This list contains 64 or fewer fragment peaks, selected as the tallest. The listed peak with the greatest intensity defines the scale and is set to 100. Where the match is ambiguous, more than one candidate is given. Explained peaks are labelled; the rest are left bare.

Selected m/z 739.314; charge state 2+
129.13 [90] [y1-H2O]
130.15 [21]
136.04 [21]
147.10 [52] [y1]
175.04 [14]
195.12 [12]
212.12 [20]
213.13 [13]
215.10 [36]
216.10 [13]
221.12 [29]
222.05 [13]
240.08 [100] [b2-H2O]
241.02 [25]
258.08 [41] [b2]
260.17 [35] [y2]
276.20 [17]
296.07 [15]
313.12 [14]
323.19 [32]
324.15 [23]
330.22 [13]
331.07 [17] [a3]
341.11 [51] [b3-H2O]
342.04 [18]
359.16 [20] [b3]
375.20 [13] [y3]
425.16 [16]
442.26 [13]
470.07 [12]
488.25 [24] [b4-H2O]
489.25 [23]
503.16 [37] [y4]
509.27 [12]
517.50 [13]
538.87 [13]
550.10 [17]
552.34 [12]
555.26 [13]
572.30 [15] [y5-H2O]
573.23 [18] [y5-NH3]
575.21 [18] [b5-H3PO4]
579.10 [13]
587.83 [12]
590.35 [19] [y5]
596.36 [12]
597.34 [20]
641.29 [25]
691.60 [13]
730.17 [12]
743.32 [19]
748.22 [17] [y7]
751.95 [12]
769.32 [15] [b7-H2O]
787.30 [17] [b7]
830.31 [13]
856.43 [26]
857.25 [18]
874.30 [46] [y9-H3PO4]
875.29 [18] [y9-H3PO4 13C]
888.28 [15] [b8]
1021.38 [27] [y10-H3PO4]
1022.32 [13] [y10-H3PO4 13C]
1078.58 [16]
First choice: EQTFS[Phospho]GGTSQDIK (85%); EQTFSGGT[Phospho]SQDIK (10%); EQTFSGGTS[Phospho]QDIK (5%)
Molecular formula: C58H93N16O27P | Matched intensity: 50% | Species: Mus musculus | Precursor neutral mass: 1476.613 Da

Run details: Sample: Mus musculus. Conditions of this sample: material: endothelial cells; extract: phosphopeptide enrichment, TiO2. Instrument = Orbitrap Fusion Lumos. Expect fragment mass errors of up to 0.5 m/z.